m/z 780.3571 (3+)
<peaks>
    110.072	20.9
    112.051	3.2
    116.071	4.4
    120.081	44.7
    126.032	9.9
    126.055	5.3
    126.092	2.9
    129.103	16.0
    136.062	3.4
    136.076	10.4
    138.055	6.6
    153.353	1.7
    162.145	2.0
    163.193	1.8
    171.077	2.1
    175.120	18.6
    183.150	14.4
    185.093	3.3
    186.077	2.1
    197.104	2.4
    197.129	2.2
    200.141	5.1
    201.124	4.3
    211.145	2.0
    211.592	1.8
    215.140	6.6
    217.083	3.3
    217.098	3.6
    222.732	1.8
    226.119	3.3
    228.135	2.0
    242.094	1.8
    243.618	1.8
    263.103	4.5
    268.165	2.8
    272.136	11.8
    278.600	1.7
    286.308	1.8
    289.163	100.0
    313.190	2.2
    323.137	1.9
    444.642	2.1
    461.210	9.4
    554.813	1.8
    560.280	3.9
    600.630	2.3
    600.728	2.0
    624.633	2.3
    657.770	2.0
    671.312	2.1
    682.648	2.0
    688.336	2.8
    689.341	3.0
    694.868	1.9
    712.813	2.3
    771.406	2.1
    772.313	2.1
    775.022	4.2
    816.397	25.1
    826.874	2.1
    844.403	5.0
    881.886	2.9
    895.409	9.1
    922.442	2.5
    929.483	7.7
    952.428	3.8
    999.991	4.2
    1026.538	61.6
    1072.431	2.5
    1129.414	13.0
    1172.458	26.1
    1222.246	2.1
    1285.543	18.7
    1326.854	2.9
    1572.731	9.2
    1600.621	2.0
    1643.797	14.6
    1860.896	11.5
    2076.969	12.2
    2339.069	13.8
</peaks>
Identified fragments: imm F at 120.081 | y_1+ at 175.120 | int(LP-CO) at 183.150 | int(QV-CO) at 200.141 | int(LP) at 211.145 | int(DT) at 217.083 | int(QV) at 228.135 | b_2+ at 263.103 | int(PLG) at 268.165 | y_2-NH3+ at 272.136 | y_2+ at 289.163 | int(IQA) at 313.190 | y_4+ at 461.210 | y_5+ at 560.280 | y_6-NH3+ at 671.312 | y_6+ at 688.336 | y_8+ at 816.397 | y_17-NH3++ at 922.442 | y_9+ at 929.483 | y_10+ at 1026.538 | b_9+ at 1129.414 | y_17+ at 1860.896 | y_19+ at 2076.969 | precursor+ at 2339.069
Proposed peptide: FDTDNQEIQALPLGAQVGDNR plus a calcium ion in place of two protons (+37.947 Da), site not determined
Match confidence: high, 90%
Alternatives: none
Source protein: Dystroglycan 1 (A0A913WY11)
Neutral mass: 2338.049 Da

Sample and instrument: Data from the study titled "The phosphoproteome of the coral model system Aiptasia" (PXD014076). Taxonomy: Exaiptasia diaphana. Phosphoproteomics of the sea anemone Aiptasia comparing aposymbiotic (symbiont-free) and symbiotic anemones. The sample: material: whole anemones; extract: TiO2 phosphopeptide enrichment after high pH fractionation. The peptides come from proteins digested with trypsin. Fragment m/z values are singly charged equivalents where a charge could be assigned, and as recorded otherwise.